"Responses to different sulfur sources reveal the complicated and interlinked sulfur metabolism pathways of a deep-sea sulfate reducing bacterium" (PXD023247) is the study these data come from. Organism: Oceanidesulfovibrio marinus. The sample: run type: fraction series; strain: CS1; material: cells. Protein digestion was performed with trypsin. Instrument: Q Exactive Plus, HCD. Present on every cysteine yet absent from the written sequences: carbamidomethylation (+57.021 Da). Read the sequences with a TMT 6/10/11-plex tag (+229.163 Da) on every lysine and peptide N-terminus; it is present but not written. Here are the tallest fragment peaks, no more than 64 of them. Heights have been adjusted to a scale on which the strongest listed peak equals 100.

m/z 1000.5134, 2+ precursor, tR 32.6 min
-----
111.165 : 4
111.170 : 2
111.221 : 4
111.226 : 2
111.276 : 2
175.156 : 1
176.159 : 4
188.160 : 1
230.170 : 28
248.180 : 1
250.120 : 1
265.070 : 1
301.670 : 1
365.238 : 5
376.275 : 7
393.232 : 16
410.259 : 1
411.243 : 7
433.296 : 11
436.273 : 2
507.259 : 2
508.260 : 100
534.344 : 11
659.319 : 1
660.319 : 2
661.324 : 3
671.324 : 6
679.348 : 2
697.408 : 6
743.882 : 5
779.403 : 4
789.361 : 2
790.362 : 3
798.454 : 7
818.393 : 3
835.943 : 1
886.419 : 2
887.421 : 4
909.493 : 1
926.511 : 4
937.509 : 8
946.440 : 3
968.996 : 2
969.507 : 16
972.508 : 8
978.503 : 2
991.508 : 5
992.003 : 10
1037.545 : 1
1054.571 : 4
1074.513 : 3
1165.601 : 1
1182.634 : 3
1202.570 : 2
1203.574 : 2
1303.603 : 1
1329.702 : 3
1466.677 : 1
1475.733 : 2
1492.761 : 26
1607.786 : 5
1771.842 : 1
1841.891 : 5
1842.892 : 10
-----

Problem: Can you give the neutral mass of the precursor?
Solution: It comes to 1999.012 Da, via (m/z − 1.00728) × 2.

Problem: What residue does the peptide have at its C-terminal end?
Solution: Lysine, K.

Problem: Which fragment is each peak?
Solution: y1 +K at 376.275; y2 +G at 433.296; y3 +T at 534.344; y4 +Y at 697.408; y5 +T at 798.454; y6 +Q at 926.511; y7 +Q at 1054.571; y8 +Q at 1182.634; y9 +F at 1329.702; y10 +Y at 1492.761; y11 +N[+0.9840] at 1607.786; b1 +Y at 393.232; b2 +N[+0.9840] at 508.260; b3 +Y at 671.324; b4 +F at 818.393; b5 +Q at 946.440; b6 +Q at 1074.513; b7 +Q at 1202.570; b8 +T at 1303.603; b9 +Y at 1466.677; y6-NH3 at 909.493; y7-NH3 at 1037.545; y8-NH3 at 1165.601; y10-NH3 at 1475.733; a1 at 365.238; prec-H2O²⁺ at 991.508; prec-NH3²⁺ at 992.003; whole tag at 230.170; b7 isotope at 1203.574

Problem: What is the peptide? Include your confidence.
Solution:
1. YN[+0.9840]YFQQQTYTGK (prob. 0.99)

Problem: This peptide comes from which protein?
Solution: 2Fe-2S iron-sulfur cluster binding domain-containing protein (E8L03_11880, A0ABX6NH41), residues 448 to 459 (shared; other genes: 1).

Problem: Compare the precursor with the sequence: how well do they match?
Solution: The calculated m/z is 1000.5119, so the error is +1.5 ppm.